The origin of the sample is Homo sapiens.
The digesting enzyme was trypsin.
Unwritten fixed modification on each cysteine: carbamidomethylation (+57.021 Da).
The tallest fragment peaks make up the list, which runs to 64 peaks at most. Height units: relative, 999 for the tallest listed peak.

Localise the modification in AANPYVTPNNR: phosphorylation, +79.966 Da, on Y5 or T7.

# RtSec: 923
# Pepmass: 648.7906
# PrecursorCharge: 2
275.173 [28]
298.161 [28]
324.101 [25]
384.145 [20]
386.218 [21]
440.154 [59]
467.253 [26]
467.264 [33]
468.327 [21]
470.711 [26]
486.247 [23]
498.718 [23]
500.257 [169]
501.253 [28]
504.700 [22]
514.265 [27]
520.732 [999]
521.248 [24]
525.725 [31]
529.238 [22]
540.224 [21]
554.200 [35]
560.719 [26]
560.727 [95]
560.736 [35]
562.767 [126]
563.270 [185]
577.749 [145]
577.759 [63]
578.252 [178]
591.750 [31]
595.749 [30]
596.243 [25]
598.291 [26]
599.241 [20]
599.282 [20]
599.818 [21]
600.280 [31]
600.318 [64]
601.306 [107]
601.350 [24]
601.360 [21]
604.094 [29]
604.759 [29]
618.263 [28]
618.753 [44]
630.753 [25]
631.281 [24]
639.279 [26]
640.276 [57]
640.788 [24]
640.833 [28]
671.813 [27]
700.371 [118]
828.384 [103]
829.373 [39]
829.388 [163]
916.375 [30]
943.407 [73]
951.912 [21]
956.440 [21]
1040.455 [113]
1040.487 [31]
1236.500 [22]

The modified residue is Y5: AANPY[Phospho]VTPNNR. Ion evidence (y(5) at 601.306 and y(6) at 700.371) fits Y5, not T7.

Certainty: very strong
Fragment matches: y(4) (500.257) | y(5) (601.306) | y(6) (700.371) | y(7) (943.407) | y(8) (1040.455) | y(8)++ (520.732) | y(9)++ (577.749) | y(10)-NH3++ (604.759) | prec-NH3++ (640.276) | int(PY[Phospho]V) (440.154) | int(NPY[Phospho]V) (554.200) | y(9)++ isotope (578.252)